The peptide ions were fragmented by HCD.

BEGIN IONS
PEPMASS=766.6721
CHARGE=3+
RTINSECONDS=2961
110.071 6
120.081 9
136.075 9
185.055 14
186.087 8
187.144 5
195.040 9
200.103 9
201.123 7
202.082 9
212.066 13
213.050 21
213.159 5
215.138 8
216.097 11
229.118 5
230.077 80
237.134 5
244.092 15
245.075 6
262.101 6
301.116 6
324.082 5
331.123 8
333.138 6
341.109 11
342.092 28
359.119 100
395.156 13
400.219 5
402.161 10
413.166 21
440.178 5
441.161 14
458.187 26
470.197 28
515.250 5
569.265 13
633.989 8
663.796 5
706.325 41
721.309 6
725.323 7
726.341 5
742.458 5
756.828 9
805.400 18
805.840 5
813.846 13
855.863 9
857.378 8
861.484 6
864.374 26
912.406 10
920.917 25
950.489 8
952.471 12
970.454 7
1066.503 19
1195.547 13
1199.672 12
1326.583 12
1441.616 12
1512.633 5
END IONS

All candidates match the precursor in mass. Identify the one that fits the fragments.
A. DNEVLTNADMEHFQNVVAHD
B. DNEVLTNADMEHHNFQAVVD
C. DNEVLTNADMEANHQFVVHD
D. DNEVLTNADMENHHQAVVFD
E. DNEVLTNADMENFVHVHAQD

Answer: E
Counting the matched b and y ions gives 15 for A, 15 for B, 15 for C, 16 for D and 20 for E.

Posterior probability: 99%
Peak identities: 110.071 imm(H), 120.081 imm(F), 186.087 internal NA, 187.144 internal LT-CO, 200.103 internal AQ, 201.123 internal EV-CO, 202.082 a2+, 212.066 b2-H2O+, 213.050 b2-NH3+, 213.159 internal VL, 215.138 internal LT, 216.097 internal TN, 229.118 internal EV, 230.077 b2+, 237.134 internal VH, 244.092 y2-H2O+, 245.075 y2-NH3+, 262.101 y2+, 301.116 internal NAD, 331.123 a3+, 333.138 y3+, 341.109 b3-H2O+, 342.092 b3-NH3+, 359.119 b3+, 400.219 internal LTNA, 402.161 internal TNAD, 440.178 b4-H2O+, 441.161 b4-NH3+, 458.187 b4+, 470.197 y4+, 569.265 y5+, 663.796 y11++, 706.325 y6+, 721.309 y12++, 756.828 y13++, 805.400 y7+, 813.846 y14++, 855.863 y15-NH3++, 864.374 y15++, 912.406 y16-NH3++, 920.917 y16++, 970.454 y17++, 1066.503 y9+, 1195.547 y10+, 1326.583 y11+, 1441.616 y12+